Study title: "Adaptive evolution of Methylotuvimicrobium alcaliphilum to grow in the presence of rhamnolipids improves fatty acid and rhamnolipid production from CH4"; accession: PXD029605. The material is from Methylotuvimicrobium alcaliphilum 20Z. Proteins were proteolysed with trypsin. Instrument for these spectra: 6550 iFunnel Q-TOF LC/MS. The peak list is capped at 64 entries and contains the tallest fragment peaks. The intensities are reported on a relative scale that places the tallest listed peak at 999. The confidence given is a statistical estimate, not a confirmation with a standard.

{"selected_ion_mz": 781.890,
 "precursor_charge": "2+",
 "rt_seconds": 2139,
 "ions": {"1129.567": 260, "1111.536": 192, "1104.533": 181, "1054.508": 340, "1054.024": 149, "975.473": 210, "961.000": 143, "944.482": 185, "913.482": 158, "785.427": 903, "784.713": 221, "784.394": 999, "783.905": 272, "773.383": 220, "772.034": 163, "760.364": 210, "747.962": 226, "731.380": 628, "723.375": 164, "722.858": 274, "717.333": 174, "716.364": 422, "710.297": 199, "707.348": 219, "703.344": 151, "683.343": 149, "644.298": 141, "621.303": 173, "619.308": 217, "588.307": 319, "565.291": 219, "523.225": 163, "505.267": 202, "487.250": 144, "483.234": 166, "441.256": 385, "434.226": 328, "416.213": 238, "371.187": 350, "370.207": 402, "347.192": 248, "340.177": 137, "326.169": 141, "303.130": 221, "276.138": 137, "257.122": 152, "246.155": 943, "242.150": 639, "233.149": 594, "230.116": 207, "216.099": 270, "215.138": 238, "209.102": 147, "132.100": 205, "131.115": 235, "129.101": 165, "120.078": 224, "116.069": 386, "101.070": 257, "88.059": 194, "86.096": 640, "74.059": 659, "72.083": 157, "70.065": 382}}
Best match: LQQAFQDLNASNTL (prob. 99%)
Modified residues: none | Elemental formula: C67H107N19O24 | Bond coverage: 10 of 13 | Species: Methylotuvimicrobium alcaliphilum | Measured neutral mass: 1561.765 Da | Order taken from the database: L1-Q2, A4-F5, D7-L8
Assignments: 74.059 imm(T); 86.096 imm(L/I); 242.150 b2; 233.149 y2; 716.364 b6; 370.207 b3; 434.226 y4; 588.307 b5; 1129.567 b10; 101.070 imm(Q); 347.192 y3; 215.138 y2-H2O; 416.213 y4-H2O; 120.078 imm(F); 303.130 internal SNT; 773.383 precursor-NH3²⁺; 619.308 y6; 975.473 y9; 132.100 y1; 505.267 y5; 1111.536 b10-H2O; 944.482 b8; 1104.533 y10-H2O; 487.250 y5-H2O